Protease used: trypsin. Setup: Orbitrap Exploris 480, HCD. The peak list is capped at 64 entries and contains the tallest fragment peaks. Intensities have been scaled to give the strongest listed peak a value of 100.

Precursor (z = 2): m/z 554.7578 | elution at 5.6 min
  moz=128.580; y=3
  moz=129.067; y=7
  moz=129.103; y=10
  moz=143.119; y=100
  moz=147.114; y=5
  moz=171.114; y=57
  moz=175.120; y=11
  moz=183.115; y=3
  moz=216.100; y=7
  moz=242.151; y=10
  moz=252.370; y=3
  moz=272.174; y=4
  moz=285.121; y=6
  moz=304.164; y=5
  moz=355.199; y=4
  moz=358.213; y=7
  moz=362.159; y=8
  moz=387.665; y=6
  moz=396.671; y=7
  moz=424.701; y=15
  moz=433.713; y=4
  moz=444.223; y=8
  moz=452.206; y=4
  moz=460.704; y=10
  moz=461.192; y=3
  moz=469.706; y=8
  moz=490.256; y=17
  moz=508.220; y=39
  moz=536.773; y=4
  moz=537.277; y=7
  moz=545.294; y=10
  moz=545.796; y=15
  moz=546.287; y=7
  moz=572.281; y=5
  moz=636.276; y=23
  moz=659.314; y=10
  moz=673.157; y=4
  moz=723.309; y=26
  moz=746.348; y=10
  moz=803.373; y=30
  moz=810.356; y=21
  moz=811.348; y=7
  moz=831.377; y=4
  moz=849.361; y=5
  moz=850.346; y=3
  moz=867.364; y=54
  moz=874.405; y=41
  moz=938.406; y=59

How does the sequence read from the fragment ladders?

Precursor (2+) at m/z 554.7578: neutral mass 1107.501 Da.

y ladder from the C-terminus, baseline water + proton = 19.018:
y1 175.120: +156.102 = R
y2 304.164: +129.044 = E
y4 508.220: +204.056 = possibly C + T, or G + M(+15.99)
y5 636.276: +128.056 = Q
y6 723.309: +87.033 = S
y7 810.356: +87.047 = S
y8 867.364: +57.008 = G
y9 938.406: +71.042 = A
From the last y ion to the whole peptide (MH+): 170.10 = possibly A + V, or G + L/I

b ions read from the N-terminal end; the starting point is a proton (1.007):
b2 171.114: +170.107 = possibly A + V, or G + L/I
b3 242.151: +71.037 = A

That gives (170.107 Da)AGSSQ(204.056 Da)ER; these steps do not settle the rest.

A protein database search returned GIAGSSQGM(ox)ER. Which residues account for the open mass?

GI weighs 170.106, for the gap of 170.107.
GM(ox) weighs 204.057, for the gap of 204.056.
Calculated mass 1107.498 Da; observed 1107.501 Da.

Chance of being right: 0.99
Ions assigned:
143.119 → a2
938.406 → y9
171.114 → b2
867.364 → y8
874.405 → y9-CH4SO
508.220 → y4
803.373 → y8-CH4SO
723.309 → y6
636.276 → y5
810.356 → y7
175.120 → y1
659.314 → y6-CH4SO
746.348 → y7-CH4SO
242.151 → b3
460.704 → y9-H2O++
469.706 → y9++
362.159 → y6++
444.223 → y4-CH4SO
396.671 → y7-H2O++
216.100 → int. SQ
129.067 → int. AG
849.361 → y8-H2O
304.164 → y2
572.281 → y5-CH4SO
461.192 → y9-NH3++
850.346 → y8-NH3